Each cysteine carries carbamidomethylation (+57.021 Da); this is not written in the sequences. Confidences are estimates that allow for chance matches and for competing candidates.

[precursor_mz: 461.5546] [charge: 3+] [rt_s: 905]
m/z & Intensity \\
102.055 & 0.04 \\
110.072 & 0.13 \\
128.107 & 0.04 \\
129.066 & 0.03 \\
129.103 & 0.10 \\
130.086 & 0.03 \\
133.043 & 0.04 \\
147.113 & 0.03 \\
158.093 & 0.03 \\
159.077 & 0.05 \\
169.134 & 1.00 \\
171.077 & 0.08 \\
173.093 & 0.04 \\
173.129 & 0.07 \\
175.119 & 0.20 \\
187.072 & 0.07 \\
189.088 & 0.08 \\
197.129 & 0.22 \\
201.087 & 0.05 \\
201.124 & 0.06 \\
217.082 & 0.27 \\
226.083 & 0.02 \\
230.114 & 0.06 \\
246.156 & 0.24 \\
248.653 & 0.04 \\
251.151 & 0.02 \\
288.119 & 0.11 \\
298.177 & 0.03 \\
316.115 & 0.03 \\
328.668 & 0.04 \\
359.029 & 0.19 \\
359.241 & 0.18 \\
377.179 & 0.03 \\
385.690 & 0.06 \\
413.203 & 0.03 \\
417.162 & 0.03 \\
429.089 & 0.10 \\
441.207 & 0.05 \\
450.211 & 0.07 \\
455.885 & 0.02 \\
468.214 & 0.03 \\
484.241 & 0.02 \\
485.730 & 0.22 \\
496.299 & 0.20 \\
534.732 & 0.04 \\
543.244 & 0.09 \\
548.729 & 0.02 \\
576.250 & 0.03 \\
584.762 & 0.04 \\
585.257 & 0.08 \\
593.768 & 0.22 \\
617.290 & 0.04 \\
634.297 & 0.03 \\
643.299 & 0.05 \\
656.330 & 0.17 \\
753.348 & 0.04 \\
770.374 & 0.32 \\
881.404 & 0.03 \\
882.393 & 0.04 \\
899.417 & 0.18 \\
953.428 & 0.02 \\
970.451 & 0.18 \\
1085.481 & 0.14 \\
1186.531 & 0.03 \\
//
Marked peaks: 175.119 is y1, 246.156 is y2, 359.241 is y3, 496.299 is y4, 248.653 is y4++, 656.330 is y5, 328.668 is y5++, 770.374 is y6, 385.690 is y6++, 899.417 is y7, 450.211 is y7++, 970.451 is y8, 485.730 is y8++, 1085.481 is y9, 543.244 is y9++, 1186.531 is y10, 593.768 is y10++, 643.299 is y11++, 197.129 is b2, 298.177 is b3, 413.203 is b4, 484.241 is b5, 158.093 is y1-NH3, 753.348 is y6-NH3, 377.179 is y6-NH3++, 881.404 is y7-H2O, 882.393 is y7-NH3, 441.207 is y7-H2O++, 953.428 is y8-NH3, 534.732 is y9-NH3++, 584.762 is y10-H2O++, 585.257 is y10-NH3++, 634.297 is y11-H2O++, 169.134 is a2, 159.077 is int. DA-CO, 173.093 is int. AE-CO, 173.129 is int. VT-CO, 187.072 is int. DA, 189.088 is int. TD-CO, 201.087 is int. AE, 201.124 is int. VT, 217.082 is int. TD, 251.151 is int. HL, 288.119 is int. TDA, 316.115 is int. DAE, 417.162 is int. TDAE, 102.055 is Imm-E, 110.072 is Imm-H, 133.043 is Imm-C(cam)
Best hit: PVTDAENCHLAR
Confidence in the match: 99%
Elemental formula: C56H91N19O20S | Calculated mass: 1381.6408 Da | Bonds covered: 11 of 11 | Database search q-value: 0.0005 | Source protein: Serotransferrin (TF, Q29443) | Location: 596-607

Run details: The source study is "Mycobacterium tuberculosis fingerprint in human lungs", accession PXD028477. Organisms in this study: Homo sapiens and Mycobacterium tuberculosis H37Rv. The sample: material: exhaled breath condensate; extract: total protein, trypsin digest. Enzyme used for proteolysis: trypsin. The instrument used was Q Exactive HF-X.